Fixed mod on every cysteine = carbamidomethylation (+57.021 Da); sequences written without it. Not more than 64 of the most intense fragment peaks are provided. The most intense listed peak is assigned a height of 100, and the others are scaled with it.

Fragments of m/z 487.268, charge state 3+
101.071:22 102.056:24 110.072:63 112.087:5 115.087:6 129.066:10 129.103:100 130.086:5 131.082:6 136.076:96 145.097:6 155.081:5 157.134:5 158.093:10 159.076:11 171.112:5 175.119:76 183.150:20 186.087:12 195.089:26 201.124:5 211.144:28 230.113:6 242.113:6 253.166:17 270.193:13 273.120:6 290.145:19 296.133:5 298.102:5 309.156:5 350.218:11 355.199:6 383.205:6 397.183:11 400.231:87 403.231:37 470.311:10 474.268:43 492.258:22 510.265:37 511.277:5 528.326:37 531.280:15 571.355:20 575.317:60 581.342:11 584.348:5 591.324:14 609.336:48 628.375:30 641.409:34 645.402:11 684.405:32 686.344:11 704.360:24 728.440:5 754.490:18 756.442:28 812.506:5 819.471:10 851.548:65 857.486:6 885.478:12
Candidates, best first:
#1 IRLSTGQETALDR: high, 99%
PTMs: none
Formula: C60H106N20O22
Explained intensity: 34%
Cleavages seen: 10 of 12
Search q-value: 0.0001
Neutral mass: 1458.782 Da
Peak assignments: 101.071 immonium Q; 102.056 immonium E; 112.087 immonium R-NH3; 158.093 y1-NH3; 175.119 y1; 253.166 b2-NH3; 270.193 b2; 273.120 y2-NH3; 290.145 y2; 403.231 y3; 470.311 b4; 474.268 y4; 571.355 b5; 575.317 y5; 628.375 b6; 686.344 y6-H2O; 704.360 y6; 728.440 a7; 756.442 b7; 857.486 a8; 885.478 b8
Likely interfering peptide: HGTTIVPLIKPGAR (3+, m/z 487.30): 195.089 b2; 397.183 b4; 400.231 y4; 510.265 b5; 528.326 y5; 609.336 b6; 641.409 y6; 754.490 y7; 819.471 b8; 851.548 y8

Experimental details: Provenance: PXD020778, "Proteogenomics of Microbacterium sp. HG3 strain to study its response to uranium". Sample species: Microbacterium sp. Recorded for this sample: strain: HG3. Digestion protease: trypsin. MS used: Q Exactive HF.